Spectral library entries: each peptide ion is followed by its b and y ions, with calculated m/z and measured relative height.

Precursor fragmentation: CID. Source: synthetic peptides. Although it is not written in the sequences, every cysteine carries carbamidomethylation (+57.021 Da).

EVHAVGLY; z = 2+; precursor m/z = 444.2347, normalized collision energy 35
182.081	100	y1+
295.165	6	y2+
352.187	7	y3+
353.698	6	b7++
437.214	1	b4+
536.283	9	b5+
593.304	4	b6+
659.351	3	y6+
706.388	76	b7+

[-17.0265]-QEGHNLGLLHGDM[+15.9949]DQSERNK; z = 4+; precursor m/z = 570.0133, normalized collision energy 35
209.132	7	y3++
241.082	1	b2+
261.156	2	y2+
317.169	7	y5++
331.648	2	b6++
360.159	5	b7++
361.517	1	b10+++
381.199	56	y6++
399.172	2	y10+++
416.701	2	b8++
417.257	10	y3+
418.867	2	b12+++
435.162	16	b4+
438.712	10	y7++
444.858	72	y11+++
467.879	2	b13+++
473.243	1	b9++
482.553	24	y12+++
506.221	6	b14+++
512.230	27	y8++
520.247	7	y13+++
539.255	12	y14+++
541.773	22	b10++
546.299	12	y4+
548.907	4	b15+++
549.205	17	b5+
576.949	3	y15+++
577.918	3	b16+++
598.254	84	y10++
614.964	32	y16+++
620.932	2	b17+++
627.797	22	b12++
633.331	32	y5+
660.650	4	y17+++
662.289	18	b6+
666.784	100	y11++
672.966	5	b18+++
679.657	5	y18+++
701.314	20	b13++
710.980	28	b19+++
719.311	34	b7+
723.326	25	y12++
758.828	91	b14++
761.390	11	y6+
779.868	4	y13++
808.378	14	y14++
822.857	5	b15++
832.395	58	b8+
866.373	2	b16++
876.417	2	y7+
921.942	4	y16++
930.894	2	b17++
945.479	36	b9+
1018.982	1	y18++
1023.452	1	y8+
1082.538	5	b10+
1083.503	2	y19++

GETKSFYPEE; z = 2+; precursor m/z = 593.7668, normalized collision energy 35
187.071	2	b2+
277.103	3	y2+
288.119	1	b3+
374.156	95	y3+
455.719	3	b8++
500.735	7	y8++
503.246	2	b5+
520.240	7	b9++
537.219	28	y4+
565.256	4	y9++
650.314	21	b6+
771.320	4	y6+
813.378	100	b7+
899.415	3	y7+
910.430	3	b8+
1000.462	6	y8+
1039.473	14	b9+

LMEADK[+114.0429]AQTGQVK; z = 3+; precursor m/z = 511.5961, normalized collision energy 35
245.132	12	b2+
246.181	3	y2+
330.687	2	y6++
366.206	1	y7++
374.174	4	b3+
401.692	1	b6++
431.261	7	y4+
437.210	2	b7++
445.212	2	b4+
487.275	7	y8++
501.240	6	b8++
532.309	11	y5+
544.788	5	y9++
551.763	2	b9++
560.238	5	b5+
580.274	13	b10++
644.828	100	y11++
660.367	7	y6+
693.838	2	b12++
710.348	20	y12++
731.405	2	y7+
802.376	1	b6+
873.413	1	b7+

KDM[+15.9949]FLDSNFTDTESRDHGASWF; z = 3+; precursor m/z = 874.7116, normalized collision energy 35
352.166	6	y2+
391.165	2	b3+
410.175	3	y7++
439.198	2	y3+
484.213	1	b8++
510.235	2	y4+
531.741	6	y9++
538.233	3	b4+
557.747	1	b9++
567.256	4	y5+
596.263	2	y10++
608.271	2	b10++
646.786	12	y11++
651.317	6	b5+
665.785	2	b11++
704.315	12	y6+
716.308	3	b12++
754.824	5	y13++
766.344	20	b6+
819.342	40	y7+
824.346	4	b14++
828.358	5	y14++
853.376	100	b7+
885.379	2	y15++
902.396	7	b15++
928.895	48	y16++
959.910	23	b16++
967.419	7	b8+
975.443	6	y8+
986.409	25	y17++
1028.439	45	b17++
1042.951	17	y18++
1056.950	14	b18++
1062.475	13	y9+
1092.469	35	b19++
1114.487	5	b9+
1116.485	20	y19++
1135.985	30	b20++
1190.003	8	y20++
1191.518	6	y10+
1215.535	21	b10+
1229.024	2	b21++
1247.516	50	y21++
1292.565	6	y11+
1330.562	10	b11+
1407.592	4	y12+
1508.640	2	y13+
1560.652	3	b13+

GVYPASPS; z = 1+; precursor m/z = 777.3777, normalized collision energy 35
290.135	20	y3+
417.213	2	b4+
458.225	100	y5+
488.250	15	b5+
575.282	54	b6+
621.288	27	y6+
672.335	7	b7+

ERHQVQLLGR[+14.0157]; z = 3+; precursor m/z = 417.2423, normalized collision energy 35
180.124	3	y3++
189.135	3	y1+
212.109	2	b3++
236.666	3	y4++
246.156	36	y2+
276.138	50	b4++
286.151	9	b2+
300.695	9	y5++
325.672	77	b5++
350.229	9	y6++
359.240	63	y3+
389.701	100	b6++
423.210	13	b3+
446.243	54	b7++
472.324	93	y4+
482.788	11	y8++
502.785	17	b8++
531.296	1	b9++
551.268	24	b4+
600.383	94	y5+
650.337	18	b5+
699.451	11	y6+
778.395	3	b6+

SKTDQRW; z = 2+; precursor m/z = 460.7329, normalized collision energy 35
159.095	3	imm(W)
205.097	3	y1+
216.134	40	b2+
216.608	6	b4++
280.637	2	b5++
317.182	8	b3+
358.688	14	b6++
361.198	5	y2+
417.217	14	y6++
432.209	60	b4+
489.257	82	y3+
560.267	5	b5+
604.284	29	y4+
705.331	100	y5+
716.369	4	b6+

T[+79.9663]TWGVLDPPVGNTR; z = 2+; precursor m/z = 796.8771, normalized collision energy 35
370.706	1	y7++
390.210	2	y3+
428.220	3	y8++
447.231	15	y4+
469.148	3	b3+
484.762	1	y9++
526.170	2	b4+
546.299	1	y5+
625.238	9	b5+
643.352	2	y6+
655.846	9	y12++
706.370	2	y13++
738.322	35	b6+
740.405	100	y7+
853.349	12	b7+
855.432	27	y8+
950.402	1	b8+
968.516	26	y9+
1047.455	1	b9+
1067.584	4	y10+
1124.606	9	y11+
1146.523	5	b10+
1310.685	1	y12+

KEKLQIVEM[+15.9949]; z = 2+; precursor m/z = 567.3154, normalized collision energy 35
166.053	13	y1+
258.145	5	b2+
295.096	30	y2+
370.737	3	b6++
386.240	12	b3+
394.164	32	y3+
420.271	4	b7++
484.792	22	b8++
499.324	19	b4+
503.268	1	y8++
507.248	28	y4+
627.382	31	b5+
635.307	14	y5+
740.466	58	b6+
748.391	12	y6+
839.535	100	b7+
876.486	16	y7+
968.578	56	b8+
1005.529	29	y8+

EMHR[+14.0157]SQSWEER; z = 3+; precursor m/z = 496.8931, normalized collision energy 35
175.119	10	y1+
217.106	1	y3++
261.090	2	b2+
284.637	2	b4++
304.162	68	y2+
310.145	4	y4++
328.153	9	b5++
353.661	5	y5++
392.182	14	b6++
398.149	5	b3+
417.691	100	y6++
433.204	23	y3+
435.698	7	b7++
461.207	12	y7++
528.738	4	b8++
546.265	48	y8++
568.266	3	b4+
593.259	48	b9++
614.794	76	y9++
619.283	29	y4+
655.298	1	b5+
657.780	12	b10++
680.315	8	y10++
706.315	45	y5+
783.357	1	b6+
834.374	6	y6+
921.406	6	y7+

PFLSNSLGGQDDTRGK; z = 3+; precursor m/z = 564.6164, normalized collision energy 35
231.145	2	y4++
245.128	10	b2+
288.659	1	y5++
358.213	4	b3+
438.712	2	y8++
445.245	2	b4+
461.283	3	y4+
467.223	6	y9++
523.765	2	y10++
576.310	2	y5+
624.302	6	y12++
646.320	2	b6+
667.818	36	y13++
691.337	4	y6+
724.360	100	y14++
759.404	1	b7+
773.368	2	b15++
797.895	34	y15++
876.417	1	y8+
933.438	4	y9+

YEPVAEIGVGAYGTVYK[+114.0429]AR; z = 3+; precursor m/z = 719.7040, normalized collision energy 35
293.113	20	b2+
488.294	4	y3+
489.234	4	b4+
560.271	2	b5+
600.312	6	y10++
649.846	4	y11++
651.357	14	y4+
678.357	8	y12++
689.314	6	b6+
734.899	6	y13++
750.426	4	y5+
799.420	6	y14++
802.398	4	b7+
834.939	8	y15++
851.473	2	y6+
859.420	4	b8+
884.473	6	y16++
908.495	4	y7+
932.999	100	y17++
956.478	2	b17++
958.488	4	b9+

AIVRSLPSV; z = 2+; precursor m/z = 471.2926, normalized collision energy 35
185.128	10	b2+
205.118	2	y2+
284.197	7	b3+
302.171	81	y3+
369.237	12	b7++
412.753	14	b8++
415.255	4	y4+
440.298	3	b4+
502.287	1	y5+
527.330	2	b5+
640.414	100	b6+
658.388	3	y6+
757.457	13	y7+
824.499	8	b8+